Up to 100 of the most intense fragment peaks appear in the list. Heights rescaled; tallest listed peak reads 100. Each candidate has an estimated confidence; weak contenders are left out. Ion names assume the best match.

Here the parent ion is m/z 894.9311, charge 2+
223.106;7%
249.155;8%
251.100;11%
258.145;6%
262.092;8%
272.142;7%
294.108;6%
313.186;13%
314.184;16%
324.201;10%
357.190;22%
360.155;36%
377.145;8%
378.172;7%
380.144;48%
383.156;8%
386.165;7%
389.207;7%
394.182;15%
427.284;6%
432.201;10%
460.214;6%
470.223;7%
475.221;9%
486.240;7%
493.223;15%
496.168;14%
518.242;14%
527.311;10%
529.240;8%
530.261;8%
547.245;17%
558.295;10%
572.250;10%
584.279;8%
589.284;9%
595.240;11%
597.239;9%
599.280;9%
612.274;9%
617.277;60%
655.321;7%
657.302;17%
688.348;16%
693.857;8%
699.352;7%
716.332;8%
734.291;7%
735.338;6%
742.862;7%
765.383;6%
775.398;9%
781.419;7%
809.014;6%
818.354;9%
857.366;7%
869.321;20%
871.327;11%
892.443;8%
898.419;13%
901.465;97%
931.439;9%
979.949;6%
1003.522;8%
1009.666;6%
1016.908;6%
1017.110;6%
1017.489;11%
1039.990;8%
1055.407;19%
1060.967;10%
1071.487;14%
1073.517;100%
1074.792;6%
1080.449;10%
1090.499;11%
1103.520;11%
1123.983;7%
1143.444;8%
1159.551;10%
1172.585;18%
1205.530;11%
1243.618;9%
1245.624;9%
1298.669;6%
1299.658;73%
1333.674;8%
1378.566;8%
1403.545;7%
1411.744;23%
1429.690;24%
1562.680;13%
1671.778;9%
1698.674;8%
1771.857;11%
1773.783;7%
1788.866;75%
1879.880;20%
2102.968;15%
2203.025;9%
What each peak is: 901.465 = y8, 1073.517 = y10, 1172.585 = y11, 1243.618 = y12, 1429.690 = y13, 360.155 = b3, 617.277 = b5, 716.332 = b6, 589.284 = a5, 688.348 = a6, 313.186 = QLA internal, 357.190 = VWA internal, 486.240 = EVWA internal
Interpretation: MEVWAVGDPSEEQLAK
Reliability: very likely
Chemical formula: C78H121N19O27S
Precursor mass error: +4.3 ppm
Explained intensity: 29%
Bonds covered: 5 of 15
Protein match: MTOR-associated protein MEAK7 (MEAK7, Q6P9B6)
Protein positions: 406-421
Order not fixed by the main ion series: M1-V3, G7-D8, P9-K16

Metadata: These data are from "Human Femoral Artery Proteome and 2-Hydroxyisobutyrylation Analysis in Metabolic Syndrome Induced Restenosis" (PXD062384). The sample was obtained from Homo sapiens. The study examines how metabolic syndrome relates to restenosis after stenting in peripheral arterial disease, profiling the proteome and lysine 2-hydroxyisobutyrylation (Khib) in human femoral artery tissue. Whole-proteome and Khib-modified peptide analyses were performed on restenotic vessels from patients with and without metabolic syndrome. Proteins were proteolysed with trypsin. The mass spectrometer used for acquisition was timsTOF Pro. Processing: isotope clusters collapsed and converted to charge 1; other peaks left as measured.